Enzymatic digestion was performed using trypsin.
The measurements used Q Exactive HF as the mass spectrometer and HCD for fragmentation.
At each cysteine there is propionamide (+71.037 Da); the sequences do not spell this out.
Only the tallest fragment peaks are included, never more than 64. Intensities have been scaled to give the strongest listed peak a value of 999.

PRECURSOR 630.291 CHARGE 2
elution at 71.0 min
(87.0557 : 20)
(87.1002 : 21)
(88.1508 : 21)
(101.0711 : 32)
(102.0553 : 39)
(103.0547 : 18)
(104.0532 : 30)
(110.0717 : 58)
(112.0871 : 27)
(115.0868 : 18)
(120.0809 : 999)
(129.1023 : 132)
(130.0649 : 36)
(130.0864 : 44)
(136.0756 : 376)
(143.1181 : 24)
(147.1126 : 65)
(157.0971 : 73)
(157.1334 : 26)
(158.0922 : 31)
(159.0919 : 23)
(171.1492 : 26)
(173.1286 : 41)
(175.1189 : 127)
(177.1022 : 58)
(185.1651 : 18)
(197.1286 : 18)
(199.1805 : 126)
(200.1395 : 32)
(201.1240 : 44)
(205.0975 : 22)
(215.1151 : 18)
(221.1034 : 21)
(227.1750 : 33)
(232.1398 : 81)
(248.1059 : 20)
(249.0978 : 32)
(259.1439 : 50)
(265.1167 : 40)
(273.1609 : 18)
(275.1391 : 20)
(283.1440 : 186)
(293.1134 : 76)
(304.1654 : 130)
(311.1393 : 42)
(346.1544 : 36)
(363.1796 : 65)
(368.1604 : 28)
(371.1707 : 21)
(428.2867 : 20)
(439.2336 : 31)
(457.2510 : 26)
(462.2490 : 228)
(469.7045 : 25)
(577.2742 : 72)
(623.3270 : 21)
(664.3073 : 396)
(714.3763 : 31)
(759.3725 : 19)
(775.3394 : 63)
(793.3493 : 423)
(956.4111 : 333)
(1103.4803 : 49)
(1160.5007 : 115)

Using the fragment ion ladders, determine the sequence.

With m/z 630.291 and charge 2+, the precursor has a neutral mass of 1258.567 Da.

Start at 19.018 (water plus a proton) and follow the y series from the C-terminus:
y1 175.1189: +156.1011 = R
y2 232.1398: +57.0209 = G
y3 363.1796: +131.0398 = M
y4 462.2490: +99.0694 = V
y5 577.2742: +115.0252 = D
y6 664.3073: +87.0331 = S
y7 793.3493: +129.0420 = E
y8 956.4111: +163.0618 = Y
y9 1103.4803: +147.0692 = F
y10 1160.5007: +57.0204 = G
MH+ exceeds the last y ion by 99.07, corresponding to V

The b series goes from the N-terminus, and its starting value is a proton (1.007):
b? 157.0971: +156.0898 = possibly R, or G + V
b? 304.1654: +147.0683 = F

The match is the peptide VGFYESDVMGR. Its calculated mass is 1258.565 Da.

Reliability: firm, 99%
Annotation:
120.0809  immonium F
793.3493  y7
664.3073  y6
136.0756  immonium Y
956.4111  y8
462.2490  y4
283.1440  int(FY-CO)
129.1023  a2
304.1654  b3
175.1189  y1
1160.5007  y10
232.1398  y2
293.1134  int(YE)
157.0971  b2
577.2742  y5
363.1796  y3
775.3394  y7-H2O
177.1022  int(GF-CO)
1103.4803  y9
311.1393  int(FY)
265.1167  int(YE-CO)
102.0553  immonium E
346.1544  y3-NH3
158.0922  y1-NH3
104.0532  immonium M
368.1604  int(GFY)
112.0871  immonium R-NH3
469.7045  y8-H2O^2
205.0975  int(GF)
215.1151  y2-NH3